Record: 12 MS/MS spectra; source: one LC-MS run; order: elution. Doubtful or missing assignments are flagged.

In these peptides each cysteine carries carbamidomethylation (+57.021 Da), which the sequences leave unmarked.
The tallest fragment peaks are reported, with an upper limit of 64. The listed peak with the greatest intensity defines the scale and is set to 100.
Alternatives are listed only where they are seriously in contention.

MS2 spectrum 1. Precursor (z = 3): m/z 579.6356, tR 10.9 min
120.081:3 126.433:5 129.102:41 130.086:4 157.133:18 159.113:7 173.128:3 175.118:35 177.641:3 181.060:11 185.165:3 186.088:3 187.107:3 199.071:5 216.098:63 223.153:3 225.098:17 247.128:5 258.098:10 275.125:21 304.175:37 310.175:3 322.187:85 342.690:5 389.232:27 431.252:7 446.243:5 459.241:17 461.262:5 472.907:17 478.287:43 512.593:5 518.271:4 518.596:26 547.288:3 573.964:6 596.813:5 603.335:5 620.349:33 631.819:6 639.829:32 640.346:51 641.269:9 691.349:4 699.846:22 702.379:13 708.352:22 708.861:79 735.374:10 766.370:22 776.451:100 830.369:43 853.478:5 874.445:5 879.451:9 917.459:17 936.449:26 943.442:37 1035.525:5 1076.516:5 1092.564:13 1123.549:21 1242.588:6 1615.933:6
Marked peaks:
175.118,y1
478.287,y3
776.451,y6
446.243,y7++
639.829,y11++
708.352,y12++
322.187,b3
459.241,b4
461.262,y3-NH3
874.445,y7-NH3
699.846,y12-NH3++
304.175,b3-H2O
943.442,b9-H2O
1242.588,b12-NH3
157.133,a2
431.252,a4
573.964,parent-NH3+++
159.113,int. SV-CO
186.088,int. GQ
187.107,int. SV
225.098,int. HS
247.128,int. HH-CO
275.125,int. HH
120.081,immonium F
What it could be:
- ALHHSVSNN(+0.98)GQIFRR - almost certain, 98%
Error: -1.0 ppm
Explained intensity: 46%
Neutral mass: 1735.885 Da
Order not fixed by the main ion series: A1-H3, S5-N8, G10-I12, F13-R14

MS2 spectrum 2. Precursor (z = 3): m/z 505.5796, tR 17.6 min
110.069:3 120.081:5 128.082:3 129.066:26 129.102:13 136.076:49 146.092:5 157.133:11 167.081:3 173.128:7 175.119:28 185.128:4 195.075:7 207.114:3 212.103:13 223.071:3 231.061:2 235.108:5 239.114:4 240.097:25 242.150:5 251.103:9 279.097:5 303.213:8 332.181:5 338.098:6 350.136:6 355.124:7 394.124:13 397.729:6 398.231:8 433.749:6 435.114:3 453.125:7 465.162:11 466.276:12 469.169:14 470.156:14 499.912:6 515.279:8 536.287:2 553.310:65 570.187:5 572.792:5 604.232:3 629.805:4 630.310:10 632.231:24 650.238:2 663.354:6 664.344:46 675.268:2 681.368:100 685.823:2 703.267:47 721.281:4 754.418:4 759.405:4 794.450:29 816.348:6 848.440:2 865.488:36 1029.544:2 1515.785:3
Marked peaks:
175.119,y1
303.213,y2
466.276,y3
553.310,y4
681.368,y5
794.450,y6
397.729,y6++
865.488,y7
629.805,y10++
650.238,b5
721.281,b6
536.287,y4-NH3
663.354,y5-H2O
664.344,y5-NH3
332.181,y5-H2O++
239.114,b2-H2O
240.097,b2-NH3
355.124,b3-NH3
469.169,b4-H2O
470.156,b4-NH3
632.231,b5-H2O
703.267,b6-H2O
816.348,b7-H2O
157.133,int. AI-CO
185.128,int. AI
207.114,int. YA-CO
231.061,int. DD
235.108,int. YA
242.150,int. IQ
251.103,int. SY
279.097,int. DY
350.136,int. DYA
394.124,int. DDY
465.162,int. DDYA
136.076,immonium Y
What it could be:
- QQDDYAIQSYKR - almost certain, 99%
Error: +0.6 ppm
Explained intensity: 78%
Neutral mass: 1513.717 Da
Peptide ends: one end was not made by the enzyme
Order not fixed by the main ion series: D3-Y5

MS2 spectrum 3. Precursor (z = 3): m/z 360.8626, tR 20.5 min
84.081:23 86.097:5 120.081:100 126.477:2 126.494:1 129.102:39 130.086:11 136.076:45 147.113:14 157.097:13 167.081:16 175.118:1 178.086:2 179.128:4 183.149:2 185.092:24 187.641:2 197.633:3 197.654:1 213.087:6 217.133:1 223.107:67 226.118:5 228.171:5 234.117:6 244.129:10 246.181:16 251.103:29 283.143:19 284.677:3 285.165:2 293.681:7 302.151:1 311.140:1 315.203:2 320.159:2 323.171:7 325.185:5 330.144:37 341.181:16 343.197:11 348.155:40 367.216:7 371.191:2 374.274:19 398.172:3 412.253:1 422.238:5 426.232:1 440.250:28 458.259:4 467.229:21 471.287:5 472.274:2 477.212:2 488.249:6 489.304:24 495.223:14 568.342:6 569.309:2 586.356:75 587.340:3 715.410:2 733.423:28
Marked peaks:
147.113,y1
246.181,y2
374.274,y3
187.641,y3++
489.304,y4
586.356,y5
293.681,y5++
733.423,y6
367.216,y6++
185.092,b2
348.155,b3
495.223,b4
129.102,y1-H2O
130.086,y1-NH3
228.171,y2-H2O
179.128,y3-NH3++
471.287,y4-H2O
472.274,y4-NH3
568.342,y5-H2O
284.677,y5-H2O++
285.165,y5-NH3++
715.410,y6-H2O
167.081,b2-H2O
330.144,b3-H2O
477.212,b4-H2O
157.097,a2
320.159,a3
467.229,a4
213.087,int. PD
223.107,int. SY-CO
244.129,int. DK
251.103,int. SY
283.143,int. YF-CO
311.140,int. YF
341.181,int. PDK
343.197,int. DKV
398.172,int. SYF
440.250,int. PDKV
488.249,int. FPDK
84.081,immonium K-NH3
120.081,immonium F
136.076,immonium Y
What it could be:
- PSYFPDKVK - almost certain, 99%
Error: +0.8 ppm
Explained intensity: 93%
Neutral mass: 1079.566 Da
Peptide ends: one end was not made by the enzyme
Order not fixed by the main ion series: P1-S2

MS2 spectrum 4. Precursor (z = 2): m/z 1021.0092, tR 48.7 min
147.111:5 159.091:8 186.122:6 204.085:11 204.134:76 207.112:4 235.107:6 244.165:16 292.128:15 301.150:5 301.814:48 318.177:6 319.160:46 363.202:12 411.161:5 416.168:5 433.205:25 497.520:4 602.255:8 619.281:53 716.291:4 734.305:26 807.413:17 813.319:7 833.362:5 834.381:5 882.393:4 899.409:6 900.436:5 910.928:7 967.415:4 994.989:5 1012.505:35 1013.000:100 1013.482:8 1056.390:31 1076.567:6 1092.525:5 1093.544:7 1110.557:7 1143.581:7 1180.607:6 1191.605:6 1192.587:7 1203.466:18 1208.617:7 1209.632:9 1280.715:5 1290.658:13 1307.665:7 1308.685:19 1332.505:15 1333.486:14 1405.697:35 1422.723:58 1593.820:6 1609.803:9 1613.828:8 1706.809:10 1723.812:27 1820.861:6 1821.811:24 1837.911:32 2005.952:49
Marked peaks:
147.111,y1
204.134,y2
319.160,y3
433.205,y4
619.281,y5
734.305,y6
833.362,y7
1208.617,b11
1422.723,b13
1837.911,b16
186.122,y2-H2O
301.150,y3-H2O
416.168,y4-NH3
602.255,y5-NH3
716.291,y6-H2O
411.161,b4-H2O
882.393,b8-NH3
1092.525,b10-NH3
1191.605,b11-NH3
1290.658,b12-NH3
1405.697,b13-NH3
1820.861,b16-NH3
910.928,b16-NH3++
1012.505,parent-NH3++
159.091,immonium W
What it could be:
- QNADSLNRPIVVDWNN(+0.98)GK - more likely than not, 75%
- QNADSLNRPIVVDWN(+0.98)NGK - less likely, 15%
Neutral mass: 2040.004 Da

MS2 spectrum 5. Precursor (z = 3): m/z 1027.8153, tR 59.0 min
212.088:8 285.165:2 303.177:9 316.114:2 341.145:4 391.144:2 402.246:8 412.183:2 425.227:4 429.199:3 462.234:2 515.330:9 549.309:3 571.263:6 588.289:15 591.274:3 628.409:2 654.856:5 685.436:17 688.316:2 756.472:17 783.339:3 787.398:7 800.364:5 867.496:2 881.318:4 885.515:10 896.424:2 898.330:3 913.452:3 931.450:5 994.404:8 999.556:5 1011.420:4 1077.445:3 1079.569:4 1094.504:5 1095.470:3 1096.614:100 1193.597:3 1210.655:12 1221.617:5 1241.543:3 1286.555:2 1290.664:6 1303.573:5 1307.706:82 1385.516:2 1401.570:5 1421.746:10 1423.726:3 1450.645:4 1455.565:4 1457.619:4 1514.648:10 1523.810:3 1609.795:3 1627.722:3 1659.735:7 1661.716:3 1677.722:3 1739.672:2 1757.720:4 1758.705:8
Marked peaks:
303.177,y2
402.246,y3
515.330,y4
628.409,y5
685.436,y6
756.472,y7
885.515,y8
999.556,y9
1096.614,y10
1210.655,y11
1307.706,y12
1421.746,y13
285.165,b2
1011.420,b8
1286.555,b11
1401.570,b12
867.496,y8-H2O
1290.664,y12-NH3
425.227,b4-H3PO4
588.289,b5-H3PO4
800.364,b7-H3PO4
881.318,b7-NH3
913.452,b8-H3PO4
994.404,b8-NH3
1455.565,b13-NH3
1757.720,b16-NH3
341.145,int. PNE
391.144,int. TSSD
412.183,int. PNEA
What it could be:
- QRAS(+79.97)YPDITSSDASTNPNPNEAGLLVQR - highly likely, 90%
Error: +1.3 ppm
Explained intensity: 72%
Neutral mass: 3080.424 Da
Order not fixed by the main ion series: Q1-R2, A3-I8, T9-S11, A13-T15, Q27-R28

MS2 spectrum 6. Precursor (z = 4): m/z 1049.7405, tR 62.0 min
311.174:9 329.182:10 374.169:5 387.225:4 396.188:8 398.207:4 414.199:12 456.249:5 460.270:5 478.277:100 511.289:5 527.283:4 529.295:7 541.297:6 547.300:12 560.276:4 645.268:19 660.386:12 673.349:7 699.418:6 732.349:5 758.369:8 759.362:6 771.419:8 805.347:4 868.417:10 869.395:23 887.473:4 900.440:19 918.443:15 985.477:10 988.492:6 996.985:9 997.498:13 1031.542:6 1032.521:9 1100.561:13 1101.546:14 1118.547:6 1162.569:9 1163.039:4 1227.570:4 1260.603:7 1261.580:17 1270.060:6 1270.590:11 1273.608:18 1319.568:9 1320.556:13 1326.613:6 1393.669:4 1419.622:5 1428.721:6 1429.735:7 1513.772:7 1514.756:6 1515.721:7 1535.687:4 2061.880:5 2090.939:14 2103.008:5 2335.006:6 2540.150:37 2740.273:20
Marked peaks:
478.277,y4
645.268,y5
758.369,y6
985.477,y8
1260.603,y11
1270.590,y36+++
387.225,b4
673.349,b7
918.443,b10
1031.542,b11
1118.547,b12
460.270,y4-H2O
547.300,y5-H3PO4
660.386,y6-H3PO4
868.417,y7-H2O
869.395,y7-NH3
1270.060,y24-H3PO4++
1326.613,y25-H3PO4++
456.249,b5-H2O
527.283,b6-H2O
900.440,b10-H2O
1100.561,b12-H2O
1101.546,b12-NH3
1428.721,b15-H2O
1429.735,b15-NH3
311.174,int. SLQ-H2O
329.182,int. SLQ
374.169,int. SSAQ
What it could be:
- ISVSSAQSSALSLQSISESDEPASSKEDDSSTVQLS(+79.97)PPHK - highly likely, 90%
Error: -0.0 ppm
Explained intensity: 54%
Neutral mass: 4194.933 Da
Order not fixed by the main ion series: I1-S4, S5-Q7, S8-A10, L13-D29, S30-T32, V33-Q34, P37-K40

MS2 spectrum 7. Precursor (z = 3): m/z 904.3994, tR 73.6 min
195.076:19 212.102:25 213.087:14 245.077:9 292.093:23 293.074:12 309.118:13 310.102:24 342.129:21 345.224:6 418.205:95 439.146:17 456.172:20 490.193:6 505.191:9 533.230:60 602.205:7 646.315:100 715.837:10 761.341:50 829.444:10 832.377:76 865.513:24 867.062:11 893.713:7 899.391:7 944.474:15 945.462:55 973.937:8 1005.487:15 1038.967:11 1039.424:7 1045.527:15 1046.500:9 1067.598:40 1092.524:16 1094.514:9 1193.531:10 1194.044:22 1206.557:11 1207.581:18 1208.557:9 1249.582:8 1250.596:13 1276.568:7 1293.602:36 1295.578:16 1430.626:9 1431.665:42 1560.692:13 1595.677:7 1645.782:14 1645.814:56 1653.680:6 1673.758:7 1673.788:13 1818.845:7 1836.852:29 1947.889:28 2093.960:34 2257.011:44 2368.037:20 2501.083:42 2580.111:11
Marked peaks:
418.205,y3
533.230,y4
646.315,y5
761.341,y6
832.377,y7
945.462,y8
1092.524,y9
1293.602,y11
715.837,y12++
212.102,b2
456.172,b4
1276.568,y11-NH3
973.937,y16-NH3++
2368.037,y19-NH3
2580.111,y21-NH3
195.076,b2-NH3
309.118,b3-H2O
310.102,b3-NH3
439.146,b4-NH3
602.205,b5-NH3
213.087,int. PD
245.077,int. DE
342.129,int. PDE
505.191,int. PDEY
What it could be:
- NPDEYEQYLEHSNFLADIN(+0.98)NER - almost certain, 98%
Error: -0.7 ppm
Explained intensity: 51%
Neutral mass: 2710.176 Da
Order not fixed by the main ion series: N1-P2, D3-E4, Y5-E10, S12-N13, N20-R22

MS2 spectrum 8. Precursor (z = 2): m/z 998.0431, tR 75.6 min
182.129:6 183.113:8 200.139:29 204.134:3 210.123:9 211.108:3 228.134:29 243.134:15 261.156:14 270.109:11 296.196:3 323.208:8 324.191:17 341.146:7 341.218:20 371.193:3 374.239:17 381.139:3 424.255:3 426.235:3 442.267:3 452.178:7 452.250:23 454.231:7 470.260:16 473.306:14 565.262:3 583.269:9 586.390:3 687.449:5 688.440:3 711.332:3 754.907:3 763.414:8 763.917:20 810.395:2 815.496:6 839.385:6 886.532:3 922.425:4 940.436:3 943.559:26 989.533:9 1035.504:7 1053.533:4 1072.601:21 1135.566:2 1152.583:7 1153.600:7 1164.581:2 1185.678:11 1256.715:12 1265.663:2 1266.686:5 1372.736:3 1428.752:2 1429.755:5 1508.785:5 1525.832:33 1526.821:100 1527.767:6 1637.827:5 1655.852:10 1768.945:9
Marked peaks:
204.134,y2
261.156,y3
374.239,y4
473.306,y5
586.390,y6
687.449,y7
815.496,y8
886.532,y9
943.559,y10
1072.601,y11
1185.678,y12
1256.715,y13
1428.752,y15
1525.832,y16
763.414,y16++
228.134,b2
341.218,b3
470.260,b4
810.395,b8
1508.785,y16-NH3
754.907,y16-NH3++
1637.827,y17-NH3
210.123,b2-H2O
211.108,b2-NH3
323.208,b3-H2O
324.191,b3-NH3
452.250,b4-H2O
1035.504,b10-NH3
200.139,a2
442.267,a4
989.533,parent-NH3++
243.134,int. LE
270.109,int. PGD
341.146,int. PGDA
371.193,int. ALEG
454.231,int. PGDAL
583.269,int. PGDALE
What it could be:
- QVLEPGDALEGAQTIVLGGK - almost certain, 99%
Error: +1.6 ppm
Explained intensity: 64%
Neutral mass: 1994.072 Da
Peptide ends: one end was not made by the enzyme
Order not fixed by the main ion series: Q1-V2, G6-D7, G19-K20

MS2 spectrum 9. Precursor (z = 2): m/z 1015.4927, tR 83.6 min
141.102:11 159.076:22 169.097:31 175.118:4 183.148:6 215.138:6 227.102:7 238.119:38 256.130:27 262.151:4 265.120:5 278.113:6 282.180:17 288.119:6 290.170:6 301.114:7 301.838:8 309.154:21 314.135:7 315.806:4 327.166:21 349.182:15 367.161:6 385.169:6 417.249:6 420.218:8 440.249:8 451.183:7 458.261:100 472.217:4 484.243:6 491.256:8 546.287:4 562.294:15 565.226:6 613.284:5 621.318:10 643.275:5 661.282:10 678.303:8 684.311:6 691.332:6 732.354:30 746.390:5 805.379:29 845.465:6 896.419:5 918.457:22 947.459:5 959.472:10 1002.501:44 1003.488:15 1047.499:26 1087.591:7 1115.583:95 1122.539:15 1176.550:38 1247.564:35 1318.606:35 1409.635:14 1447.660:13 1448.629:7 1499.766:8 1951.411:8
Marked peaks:
290.170,y3
458.261,y5
621.318,y6
215.138,b2
678.303,b6
959.472,b9
1122.539,b10
1409.635,b13
440.249,y5-H2O
661.282,b6-NH3
What it could be:
- ITYNGEPLAYTADYPASAL - highly likely, 90%
Error: +1.4 ppm
Explained intensity: 19%
Neutral mass: 2028.971 Da
Peptide ends: one end was not made by the enzyme
Order not fixed by the main ion series: I1-T2, Y3-E6, P7-A9, T11-D13, P15-A16, S17-L19

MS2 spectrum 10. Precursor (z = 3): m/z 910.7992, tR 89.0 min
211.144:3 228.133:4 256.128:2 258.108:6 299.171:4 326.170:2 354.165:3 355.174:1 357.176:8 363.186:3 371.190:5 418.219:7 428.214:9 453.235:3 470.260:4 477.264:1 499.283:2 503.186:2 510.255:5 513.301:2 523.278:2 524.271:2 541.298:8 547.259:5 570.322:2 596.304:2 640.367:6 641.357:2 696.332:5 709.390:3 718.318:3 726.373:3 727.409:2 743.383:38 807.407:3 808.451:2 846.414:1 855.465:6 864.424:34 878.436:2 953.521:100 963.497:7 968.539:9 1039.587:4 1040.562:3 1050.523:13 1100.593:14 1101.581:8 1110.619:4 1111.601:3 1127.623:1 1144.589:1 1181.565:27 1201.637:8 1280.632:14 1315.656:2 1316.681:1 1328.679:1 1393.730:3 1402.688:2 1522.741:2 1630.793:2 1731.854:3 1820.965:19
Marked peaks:
418.219,y3
547.259,y4
743.383,y6
953.521,y8
477.264,y8++
1100.593,y9
1201.637,y10
1315.656,y11
1402.688,y12
846.414,y14++
228.133,b2
357.176,b3
470.260,b4
855.465,b7
968.539,b8
1039.587,b9
1110.619,b10
1328.679,b11
1630.793,b14
363.186,y6-H2O++
453.235,b4-NH3
709.390,b6-NH3
211.144,int. PL
258.108,int. QE
326.170,int. PVE
371.190,int. QEI
499.283,int. ELKQ
What it could be:
- INELKQEIAAW(+31.99)SNTFPLPVEGWR - highly likely, 90%
Error: -2.0 ppm
Explained intensity: 54%
Neutral mass: 2729.376 Da
Order not fixed by the main ion series: I1-N2, K5-E7, P16-L17, P18-V19, G21-R23

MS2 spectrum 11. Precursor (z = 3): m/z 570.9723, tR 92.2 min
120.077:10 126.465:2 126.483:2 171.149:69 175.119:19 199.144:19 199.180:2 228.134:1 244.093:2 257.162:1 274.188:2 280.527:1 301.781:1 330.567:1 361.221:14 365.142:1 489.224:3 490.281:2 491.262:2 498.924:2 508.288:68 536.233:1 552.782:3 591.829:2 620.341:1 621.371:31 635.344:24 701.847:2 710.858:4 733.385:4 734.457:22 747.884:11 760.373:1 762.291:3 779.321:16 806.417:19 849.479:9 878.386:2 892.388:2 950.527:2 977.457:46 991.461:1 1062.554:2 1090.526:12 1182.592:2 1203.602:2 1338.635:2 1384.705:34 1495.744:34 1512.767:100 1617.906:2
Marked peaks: -
What it could be: unknown
Neutral mass: 1709.895 Da

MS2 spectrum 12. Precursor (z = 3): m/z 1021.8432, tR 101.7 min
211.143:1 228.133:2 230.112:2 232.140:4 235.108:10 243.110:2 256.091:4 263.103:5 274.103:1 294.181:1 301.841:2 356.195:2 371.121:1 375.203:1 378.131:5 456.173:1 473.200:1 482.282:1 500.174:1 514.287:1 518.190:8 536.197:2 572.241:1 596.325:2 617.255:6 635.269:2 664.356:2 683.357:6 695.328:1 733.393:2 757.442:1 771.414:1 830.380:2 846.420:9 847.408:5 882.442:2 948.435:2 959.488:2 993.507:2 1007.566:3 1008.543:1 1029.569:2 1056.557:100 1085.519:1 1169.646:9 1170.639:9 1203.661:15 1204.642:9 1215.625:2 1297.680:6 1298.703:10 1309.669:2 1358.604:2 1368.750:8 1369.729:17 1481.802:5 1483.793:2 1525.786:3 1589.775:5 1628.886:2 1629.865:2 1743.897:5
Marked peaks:
232.140,y2
482.282,y4
596.325,y5
683.357,y6
846.420,y7
959.488,y8
1056.557,y9
1169.646,y10
1297.680,y11
1368.750,y12
1481.802,y13
1628.886,y14
263.103,b2
378.131,b3
536.197,b5
635.269,b6
518.190,b5-H2O
617.255,b6-H2O
235.108,a2
211.143,int. LP
228.133,int. IN
230.112,int. TQ
256.091,int. DGT-H2O
274.103,int. DGT
375.203,int. INF
473.200,int. TQQD
What it could be:
- DFDGTVTQQDTINFLAQLPIYSNHLGR - almost certain, 99%
Error: -0.6 ppm
Explained intensity: 62%
Neutral mass: 3062.508 Da
Peptide ends: one end was not made by the enzyme
Order not fixed by the main ion series: D1-F2, G4-T5, T7-N13, H24-L25, G26-R27

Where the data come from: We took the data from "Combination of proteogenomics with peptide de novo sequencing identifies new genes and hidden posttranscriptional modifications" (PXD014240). Organism(s): Sordaria macrospora. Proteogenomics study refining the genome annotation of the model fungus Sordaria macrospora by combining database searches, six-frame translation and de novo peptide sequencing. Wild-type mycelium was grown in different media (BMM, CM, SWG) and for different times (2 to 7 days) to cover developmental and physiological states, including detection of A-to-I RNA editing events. The sample: strain: R19027 (wild type); genotype: wild type; genome: PRJNA391581; material: mycelium; time: 7 days; medium: BMM liquid medium; method: trypsin digestion, pH 8. Proteolytic enzyme: trypsin.